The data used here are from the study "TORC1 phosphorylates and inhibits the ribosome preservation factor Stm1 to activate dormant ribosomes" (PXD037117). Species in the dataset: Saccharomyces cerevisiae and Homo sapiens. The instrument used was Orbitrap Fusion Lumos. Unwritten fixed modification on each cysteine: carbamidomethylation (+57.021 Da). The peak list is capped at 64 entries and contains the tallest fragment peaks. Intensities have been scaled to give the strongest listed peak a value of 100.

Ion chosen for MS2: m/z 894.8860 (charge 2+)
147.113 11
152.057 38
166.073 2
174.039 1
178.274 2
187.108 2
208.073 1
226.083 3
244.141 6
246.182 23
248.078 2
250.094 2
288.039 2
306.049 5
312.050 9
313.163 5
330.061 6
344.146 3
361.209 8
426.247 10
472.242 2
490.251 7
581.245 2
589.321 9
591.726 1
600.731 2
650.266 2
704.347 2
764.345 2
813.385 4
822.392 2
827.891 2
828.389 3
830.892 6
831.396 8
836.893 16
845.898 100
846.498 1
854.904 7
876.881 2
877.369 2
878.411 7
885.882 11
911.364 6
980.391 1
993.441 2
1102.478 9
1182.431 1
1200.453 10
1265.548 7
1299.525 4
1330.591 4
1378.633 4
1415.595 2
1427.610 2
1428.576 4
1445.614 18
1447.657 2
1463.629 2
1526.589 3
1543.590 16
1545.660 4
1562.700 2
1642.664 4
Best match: RSS[+79.9663]IGSQDSSDVEDVK, 90%; else RS[+79.9663]SIGSQDSSDVEDVK, 5%
The fragments leave the site open.
Modified residues: phosphorylation on S3; Precursor error: -0.0 ppm; Explained intensity: 68%; Bonds covered: 12 of 15
Interpreted peaks (top candidate): y1 (147.113), y2 (246.182), y3 (361.209), y4 (490.251), y5 (589.321), y6 (704.347), y8 (878.411), y9 (993.441), y12 (1265.548), y13 (1378.633), b2 (244.141), b5 (581.245), b8 (911.364), b11 (1200.453), b11^2 (600.731), b12 (1299.525), b12^2 (650.266), b13 (1428.576), b14 (1543.590), b15 (1642.664), y4-18 (472.242), y14-98 (1447.657), b3-98 (313.163), b4-98 (426.247), b8-98 (813.385), b9-18 (980.391), b11-98 (1102.478), b11-18^2 (591.726), b13-98 (1330.591), b14-98 (1445.614), parent-98^2 (845.898), parent-18^2 (885.882), int. DVE (344.146)